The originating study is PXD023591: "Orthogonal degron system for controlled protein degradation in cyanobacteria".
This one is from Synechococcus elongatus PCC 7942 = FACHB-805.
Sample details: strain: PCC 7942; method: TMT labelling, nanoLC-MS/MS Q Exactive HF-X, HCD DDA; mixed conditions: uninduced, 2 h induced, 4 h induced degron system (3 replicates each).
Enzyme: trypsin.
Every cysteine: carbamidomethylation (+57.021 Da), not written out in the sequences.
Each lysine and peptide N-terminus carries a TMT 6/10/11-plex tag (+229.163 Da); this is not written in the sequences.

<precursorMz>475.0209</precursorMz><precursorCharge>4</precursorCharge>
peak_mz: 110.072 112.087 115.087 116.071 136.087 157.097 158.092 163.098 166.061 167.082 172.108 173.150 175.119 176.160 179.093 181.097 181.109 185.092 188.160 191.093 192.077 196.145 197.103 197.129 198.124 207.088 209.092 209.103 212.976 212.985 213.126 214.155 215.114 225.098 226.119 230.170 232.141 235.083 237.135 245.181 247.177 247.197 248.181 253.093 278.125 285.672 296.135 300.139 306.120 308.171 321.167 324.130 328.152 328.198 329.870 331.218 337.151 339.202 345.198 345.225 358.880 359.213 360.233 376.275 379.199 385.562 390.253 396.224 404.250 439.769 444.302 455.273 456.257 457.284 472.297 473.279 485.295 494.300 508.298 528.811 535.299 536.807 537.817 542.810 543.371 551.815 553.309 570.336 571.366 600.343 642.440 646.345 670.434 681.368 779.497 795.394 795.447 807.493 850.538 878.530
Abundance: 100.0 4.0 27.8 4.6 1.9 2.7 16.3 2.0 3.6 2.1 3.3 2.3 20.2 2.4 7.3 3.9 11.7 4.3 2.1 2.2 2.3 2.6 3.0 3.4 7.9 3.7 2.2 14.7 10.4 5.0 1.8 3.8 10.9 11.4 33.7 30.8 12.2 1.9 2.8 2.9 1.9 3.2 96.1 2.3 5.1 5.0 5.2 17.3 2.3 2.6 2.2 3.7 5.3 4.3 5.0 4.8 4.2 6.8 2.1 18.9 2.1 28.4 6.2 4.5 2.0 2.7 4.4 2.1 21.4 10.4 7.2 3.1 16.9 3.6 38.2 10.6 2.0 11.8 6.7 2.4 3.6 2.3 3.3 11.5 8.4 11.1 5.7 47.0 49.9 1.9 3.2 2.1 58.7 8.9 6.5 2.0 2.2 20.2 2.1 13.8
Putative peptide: ELVVHAHSPQPQIGR, 99%
Elemental formula: C81[13C]4H138N25[15N]O23
Monoisotopic mass: 1896.0533 Da
Matched intensity: 71%
Bond coverage: 14 of 14
Organism: Synechococcus elongatus
Measured neutral mass: 1896.054 Da
Residues the ladder does not order: none
Fragment annotation: 110.072 (immonium H), 112.087 (immonium R-NH3), 157.097 (internal-SP-CO), 158.092 (y1-NH3), 167.082 (internal-SP-H2O), 175.119 (y1), 181.109 (internal-HA-CO), 185.092 (internal-SP), 197.103 (internal-HS-CO), 198.124 (internal-PQ-CO), 207.088 (internal-HS-H2O), 209.103 (internal-HA), 215.114 (y2-NH3), 225.098 (internal-HS), 226.119 (internal-PQ), 230.170 (tag ion), 232.141 (y2), 237.135 (internal-VH), 278.125 (internal-AHS-H2O), 285.672 (y5^2+), 296.135 (internal-AHS), 308.171 (internal-VHA), 328.198 (y3-NH3), 331.218 (a1), 339.202 (b7^3+), 345.225 (y3), 359.213 (b1), 396.224 (internal-PQIG), 404.250 (b5^2+), 439.769 (b6^2+), 444.302 (a2), 455.273 (y4-H2O), 456.257 (y4-NH3), 472.297 (b2), 473.279 (y4), 508.298 (b7^2+), 542.810 (b8-H2O^2+), 543.371 (a3), 551.815 (b8^2+), 553.309 (y5-NH3), 570.336 (y5), 571.366 (b3), 600.343 (b9^2+), 642.440 (a4), 670.434 (b4), 681.368 (y6-NH3), 779.497 (a5), 795.447 (y7), 807.493 (b5), 850.538 (a6), 878.530 (b6)